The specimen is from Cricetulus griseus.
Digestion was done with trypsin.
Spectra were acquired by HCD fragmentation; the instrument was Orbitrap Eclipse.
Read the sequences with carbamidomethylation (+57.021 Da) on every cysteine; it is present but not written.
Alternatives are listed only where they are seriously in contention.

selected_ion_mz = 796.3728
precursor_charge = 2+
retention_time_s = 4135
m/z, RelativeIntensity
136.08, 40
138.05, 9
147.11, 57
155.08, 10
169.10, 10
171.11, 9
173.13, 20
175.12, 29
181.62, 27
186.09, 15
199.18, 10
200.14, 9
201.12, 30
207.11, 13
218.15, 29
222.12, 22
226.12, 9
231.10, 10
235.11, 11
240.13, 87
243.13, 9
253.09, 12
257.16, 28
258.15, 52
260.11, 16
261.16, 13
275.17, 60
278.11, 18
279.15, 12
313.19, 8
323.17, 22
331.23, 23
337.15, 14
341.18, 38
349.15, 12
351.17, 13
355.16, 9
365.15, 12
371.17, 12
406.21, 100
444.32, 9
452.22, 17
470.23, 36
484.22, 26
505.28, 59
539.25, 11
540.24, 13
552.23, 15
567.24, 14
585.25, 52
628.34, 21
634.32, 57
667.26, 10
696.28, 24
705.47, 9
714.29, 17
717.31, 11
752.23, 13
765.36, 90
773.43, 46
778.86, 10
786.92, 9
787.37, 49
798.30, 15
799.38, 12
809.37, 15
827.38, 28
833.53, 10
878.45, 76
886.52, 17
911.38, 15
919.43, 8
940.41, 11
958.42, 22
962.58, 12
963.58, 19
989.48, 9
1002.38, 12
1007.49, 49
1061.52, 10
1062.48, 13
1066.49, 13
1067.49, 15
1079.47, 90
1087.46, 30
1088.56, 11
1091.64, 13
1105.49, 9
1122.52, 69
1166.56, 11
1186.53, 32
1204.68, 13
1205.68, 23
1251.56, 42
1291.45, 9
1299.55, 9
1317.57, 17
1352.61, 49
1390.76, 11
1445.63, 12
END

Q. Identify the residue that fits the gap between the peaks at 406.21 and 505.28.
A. The step is 99.07; valine (V) has residue mass 99.07 and matches it.

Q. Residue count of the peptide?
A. Residues: 13.

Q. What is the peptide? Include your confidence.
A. (-17.03)-QKTEDELMEVMQK
Assignment confidence: near certain, 99%

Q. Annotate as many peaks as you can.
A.
y1: 147.11
y2: 275.17
y3: 406.21
y4: 505.28
y5: 634.32
y6: 765.36
y7: 878.45
y8: 1007.49
y9: 1122.52
y10: 1251.56
y11: 1352.61
b2: 240.13
b3: 341.18
b4: 470.23
b5: 585.25
b6: 714.29
b7: 827.38
b8: 958.42
b9: 1087.46
b10: 1186.53
b11: 1317.57
b12: 1445.63
y2-H2O: 257.16
y2-NH3: 258.15
y8-H2O: 989.48
y9-NH3: 1105.49
b2-H2O: 222.12
b3-H2O: 323.17
b4-H2O: 452.22
b5-H2O: 567.24
b6-H2O: 696.28
b7-H2O: 809.37
b8-H2O: 940.41
b11-H2O: 1299.55
a3: 313.19
a7: 799.38
precursor-H2O++: 787.37
internal-TE: 231.10
internal-EL: 243.13
internal-MQ: 260.11
Probable co-eluting peptide: FSGGYPALMDCMNK, 2+, precursor 795.84. Ions: b2 235.11, y2 261.16, b4 349.15, y4 552.23, y5 667.26, y6 798.30, y7 911.38, y9 1079.47